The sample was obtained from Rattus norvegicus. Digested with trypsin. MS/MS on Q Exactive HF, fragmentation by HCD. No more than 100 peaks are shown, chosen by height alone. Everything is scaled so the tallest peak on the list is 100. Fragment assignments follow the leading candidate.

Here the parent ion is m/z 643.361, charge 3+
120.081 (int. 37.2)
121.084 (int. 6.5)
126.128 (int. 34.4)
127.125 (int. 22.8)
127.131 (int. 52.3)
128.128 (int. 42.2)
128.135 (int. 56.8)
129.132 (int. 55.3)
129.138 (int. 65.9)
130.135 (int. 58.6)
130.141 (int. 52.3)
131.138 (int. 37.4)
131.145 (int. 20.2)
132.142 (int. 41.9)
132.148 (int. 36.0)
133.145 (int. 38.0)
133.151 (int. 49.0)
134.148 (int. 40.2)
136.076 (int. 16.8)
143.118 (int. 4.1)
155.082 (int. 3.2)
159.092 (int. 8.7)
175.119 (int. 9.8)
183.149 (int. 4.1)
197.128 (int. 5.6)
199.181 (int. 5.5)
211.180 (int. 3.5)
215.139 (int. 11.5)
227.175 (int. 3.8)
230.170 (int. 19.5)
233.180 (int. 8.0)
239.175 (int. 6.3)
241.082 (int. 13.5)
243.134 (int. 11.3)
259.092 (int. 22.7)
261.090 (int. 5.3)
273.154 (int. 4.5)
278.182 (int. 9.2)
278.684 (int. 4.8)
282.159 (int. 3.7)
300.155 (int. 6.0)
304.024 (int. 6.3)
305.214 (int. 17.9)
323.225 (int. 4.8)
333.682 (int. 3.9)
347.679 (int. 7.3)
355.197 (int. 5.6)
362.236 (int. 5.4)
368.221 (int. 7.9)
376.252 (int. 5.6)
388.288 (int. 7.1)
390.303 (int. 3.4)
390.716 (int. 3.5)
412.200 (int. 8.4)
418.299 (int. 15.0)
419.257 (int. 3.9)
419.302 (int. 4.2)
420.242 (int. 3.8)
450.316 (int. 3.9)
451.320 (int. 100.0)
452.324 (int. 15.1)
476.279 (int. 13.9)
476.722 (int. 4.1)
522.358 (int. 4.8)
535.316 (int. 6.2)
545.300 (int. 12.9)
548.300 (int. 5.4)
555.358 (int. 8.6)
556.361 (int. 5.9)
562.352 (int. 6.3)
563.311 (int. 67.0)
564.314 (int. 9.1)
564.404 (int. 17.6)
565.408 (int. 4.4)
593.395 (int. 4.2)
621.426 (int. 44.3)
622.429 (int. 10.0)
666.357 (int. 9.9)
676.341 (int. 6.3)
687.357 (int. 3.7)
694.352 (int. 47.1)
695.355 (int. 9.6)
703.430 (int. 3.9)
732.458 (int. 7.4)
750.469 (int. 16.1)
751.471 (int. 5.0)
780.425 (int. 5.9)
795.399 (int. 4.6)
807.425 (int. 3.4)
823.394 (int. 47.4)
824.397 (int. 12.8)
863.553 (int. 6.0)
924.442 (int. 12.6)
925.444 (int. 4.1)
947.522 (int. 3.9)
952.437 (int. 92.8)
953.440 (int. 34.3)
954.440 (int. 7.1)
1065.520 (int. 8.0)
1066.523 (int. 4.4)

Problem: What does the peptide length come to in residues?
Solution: A total of 12 residues.

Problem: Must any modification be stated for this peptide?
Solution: Yes. Modification entry: a TMTpro tag on the N-terminus and a TMTpro tag on K12.

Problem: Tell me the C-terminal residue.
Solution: K (lysine).

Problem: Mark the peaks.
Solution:
451.32,y1
952.44,b6
563.31,b3
129.14,reporter
130.14,reporter
128.14,reporter
129.13,reporter
130.14,reporter
127.13,reporter
133.15,reporter
823.39,b5
694.35,b4
621.43,y3
128.13,reporter
132.14,reporter
134.15,reporter
133.15,reporter
131.14,reporter
132.15,reporter
126.13,reporter
953.44,b6 M+1
127.13,reporter
259.09,int EE
131.15,reporter
305.21,whole tag
564.40,y2
750.47,y4
452.32,y1 M+1
476.28,b2
241.08,int EE-18
545.30,b3-18
824.40,b5 M+1
924.44,a6
215.14,int EI-28
243.13,int EI
622.43,y3 M+1
666.36,a4
695.36,b4 M+1
564.31,b3 M+1
1065.52,b7
732.46,y4-18
954.44,b6 M+2
676.34,b4-18
535.32,a3
300.16,int LEG
863.55,y5
199.18,int IL-28
362.24,b1
261.09,int ME
751.47,y4 M+1
795.40,a5
1066.52,b7 M+1
565.41,y2 M+1
925.44,a6 M+1
227.18,int IL

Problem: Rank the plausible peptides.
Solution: (+304.21)-GNSMEEILEGLK(+304.21)
Confidence: firm

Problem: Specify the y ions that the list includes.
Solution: y1, y2, y3, y4 and y5.

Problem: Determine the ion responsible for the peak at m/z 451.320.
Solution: You are looking at y1 at m/z 451.320, which corresponds to the last residue (K), charge 1+.

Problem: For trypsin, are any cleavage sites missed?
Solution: Zero missed sites.